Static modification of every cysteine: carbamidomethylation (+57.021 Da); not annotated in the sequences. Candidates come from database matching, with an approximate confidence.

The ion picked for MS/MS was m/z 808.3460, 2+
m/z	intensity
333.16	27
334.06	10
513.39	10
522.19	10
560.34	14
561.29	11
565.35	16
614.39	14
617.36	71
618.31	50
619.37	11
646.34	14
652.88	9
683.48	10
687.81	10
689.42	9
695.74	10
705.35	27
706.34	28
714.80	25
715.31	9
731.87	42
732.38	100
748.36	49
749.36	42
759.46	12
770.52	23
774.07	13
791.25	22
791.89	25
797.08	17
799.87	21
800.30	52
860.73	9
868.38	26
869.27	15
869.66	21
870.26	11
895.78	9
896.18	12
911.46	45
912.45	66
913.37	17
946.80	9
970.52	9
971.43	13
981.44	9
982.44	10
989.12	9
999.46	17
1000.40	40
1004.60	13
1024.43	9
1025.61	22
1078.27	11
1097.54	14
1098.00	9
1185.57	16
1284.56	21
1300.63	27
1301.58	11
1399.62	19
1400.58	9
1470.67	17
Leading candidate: GMQDCLYMGNIDAK
Assignment confidence: near certain, 99%
Competing matches: none
PTMs: only the fixed ones; Intensity explained: 28%; Bond coverage: 6 of 13; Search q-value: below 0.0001; Source protein: GDP-mannose 4,6-dehydratase (AB1Y20_007264, A0AB34IUS4); Precursor neutral mass: 1614.677 Da; Residues the ladder does not order: G1-C5, N10-I11, D12-K14
Identified fragments:
333.16	27	y3
334.06	10	n/a
513.39	10	n/a
522.19	10	n/a
560.34	14	y5
561.29	11	n/a
565.35	16	n/a
614.39	14	n/a
617.36	71	y6
618.31	50	n/a
619.37	11	n/a
646.34	14	n/a
652.88	9	n/a
683.48	10	n/a
687.81	10	n/a
689.42	9	n/a
695.74	10	n/a
705.35	27	b6
706.34	28	n/a
714.80	25	n/a
715.31	9	n/a
731.87	42	n/a
732.38	100	n/a
748.36	49	y7
749.36	42	n/a
759.46	12	n/a
770.52	23	n/a
774.07	13	n/a
791.25	22	n/a
791.89	25	n/a
797.08	17	n/a
799.87	21	n/a
800.30	52	p-NH3++
860.73	9	n/a
868.38	26	b7
869.27	15	b7 iso1
869.66	21	n/a
870.26	11	n/a
895.78	9	n/a
896.18	12	n/a
911.46	45	y8
912.45	66	n/a
913.37	17	n/a
946.80	9	n/a
970.52	9	n/a
971.43	13	a8
981.44	9	b8-H2O
982.44	10	b8-NH3
989.12	9	n/a
999.46	17	b8
1000.40	40	n/a
1004.60	13	n/a
1024.43	9	y9
1025.61	22	n/a
1078.27	11	n/a
1097.54	14	n/a
1098.00	9	n/a
1185.57	16	n/a
1284.56	21	n/a
1300.63	27	n/a
1301.58	11	n/a
1399.62	19	n/a
1400.58	9	n/a
1470.67	17	n/a

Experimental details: The sample was taken from Prymnesium parvum. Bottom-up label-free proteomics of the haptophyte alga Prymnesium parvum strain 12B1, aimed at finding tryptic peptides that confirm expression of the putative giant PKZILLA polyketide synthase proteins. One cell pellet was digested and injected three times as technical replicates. Experimental condition: strain: 12B1; material: lyophilized cell pellet; extract: tryptic peptides (urea/SDS lysate). Digestion was done with trypsin. Recorded with CID fragmentation (instrument: Orbitrap Fusion). MS2 resolution: low (0.5 m/z tolerance).